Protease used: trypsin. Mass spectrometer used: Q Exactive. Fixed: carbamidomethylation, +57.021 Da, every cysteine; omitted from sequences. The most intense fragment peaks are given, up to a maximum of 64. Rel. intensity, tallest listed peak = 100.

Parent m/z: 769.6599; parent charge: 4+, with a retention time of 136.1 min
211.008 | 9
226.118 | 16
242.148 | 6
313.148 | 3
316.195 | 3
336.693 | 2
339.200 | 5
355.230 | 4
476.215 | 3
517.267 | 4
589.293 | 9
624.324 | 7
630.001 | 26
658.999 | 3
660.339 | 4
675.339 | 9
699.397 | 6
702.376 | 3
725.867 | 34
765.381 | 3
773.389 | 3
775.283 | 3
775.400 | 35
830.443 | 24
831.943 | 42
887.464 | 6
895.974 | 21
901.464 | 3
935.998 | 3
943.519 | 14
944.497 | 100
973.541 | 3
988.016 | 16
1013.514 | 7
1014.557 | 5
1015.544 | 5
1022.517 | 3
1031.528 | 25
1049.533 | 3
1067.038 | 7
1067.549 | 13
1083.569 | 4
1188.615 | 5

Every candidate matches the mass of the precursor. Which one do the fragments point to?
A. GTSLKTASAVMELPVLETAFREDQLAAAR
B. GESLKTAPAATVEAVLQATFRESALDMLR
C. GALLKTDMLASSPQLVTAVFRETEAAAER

Best fit: C
Matched b and y ion counts: 1 for A, 0 for B and 18 for C.

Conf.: 99%
Peak labels: {"226.12": "int(PQ)", "242.15": "b3", "313.15": "int(SPQ)", "339.20": "int(PQL)", "355.23": "b4", "476.22": "int(KTDM)", "517.27": "y5", "630.00": "y17^3", "659.00": "y18^3", "675.34": "y12^2", "699.40": "b7", "725.87": "y13^2", "775.40": "y14^2", "830.44": "b8", "831.94": "y15^2", "887.46": "y16-NH3^2", "895.97": "y16^2", "936.00": "y17-NH3^2", "943.52": "b9", "944.50": "y17^2", "988.02": "y18^2", "1014.56": "b10", "1022.52": "y19-H2O^2", "1031.53": "y19^2", "1067.04": "y20^2", "1067.55": "y20^2 M+1", "1083.57": "b11-H2O", "1188.62": "b12"}